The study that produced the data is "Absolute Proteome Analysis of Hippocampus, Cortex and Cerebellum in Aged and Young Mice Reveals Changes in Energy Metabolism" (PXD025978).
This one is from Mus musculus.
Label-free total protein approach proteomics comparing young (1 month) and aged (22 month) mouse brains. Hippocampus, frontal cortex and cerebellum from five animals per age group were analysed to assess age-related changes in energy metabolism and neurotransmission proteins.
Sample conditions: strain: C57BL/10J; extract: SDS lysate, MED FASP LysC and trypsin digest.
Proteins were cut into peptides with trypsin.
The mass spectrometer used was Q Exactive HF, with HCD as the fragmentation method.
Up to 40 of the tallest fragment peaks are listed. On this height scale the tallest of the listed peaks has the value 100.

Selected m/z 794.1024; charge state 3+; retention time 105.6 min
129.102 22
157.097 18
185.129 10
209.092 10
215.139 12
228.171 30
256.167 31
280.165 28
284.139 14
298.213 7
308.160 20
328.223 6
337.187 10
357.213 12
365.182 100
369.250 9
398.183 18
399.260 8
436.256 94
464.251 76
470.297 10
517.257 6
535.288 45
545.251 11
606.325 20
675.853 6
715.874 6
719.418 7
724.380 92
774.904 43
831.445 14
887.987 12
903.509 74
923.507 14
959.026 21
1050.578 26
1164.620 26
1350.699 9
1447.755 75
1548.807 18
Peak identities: 903.509 = y8 | 1050.578 = y9 | 1164.620 = y10 | 1350.699 = y11 | 675.853 = y11^2 | 1447.755 = y12 | 724.380 = y12^2 | 1548.807 = y13 | 774.904 = y13^2 | 831.445 = y14^2 | 887.987 = y15^2 | 923.507 = y16^2 | 959.026 = y17^2 | 209.092 = b2 | 308.160 = b3 | 365.182 = b4 | 464.251 = b5 | 535.288 = b6 | 606.325 = b7 | 129.102 = y1-H2O | 280.165 = a3 | 337.187 = a4 | 436.256 = a5 | 157.097 = int(VG) | 185.129 = int(AI) | 215.139 = int(IT) | 256.167 = int(VGV) | 284.139 = int(PW) | 298.213 = int(AII) | 328.223 = int(IIT) | 369.250 = int(AAII) | 398.183 = int(PWN) | 399.260 = int(AIIT) | 545.251 = int(PWNF)
Proposed sequence: [Gln->pyro-Glu]-QPVGVAAIITPWNFPSAMITRK
How sure: very high, 99%
PTMs: cyclisation to pyroglutamate on the N-terminus; Precursor mass error: +3.4 ppm; Matched intensity: 93%; Species: Mus musculus; Neutral mass: 2379.285 Da; Order not fixed by the main ion series: Q1-P2, P15-K22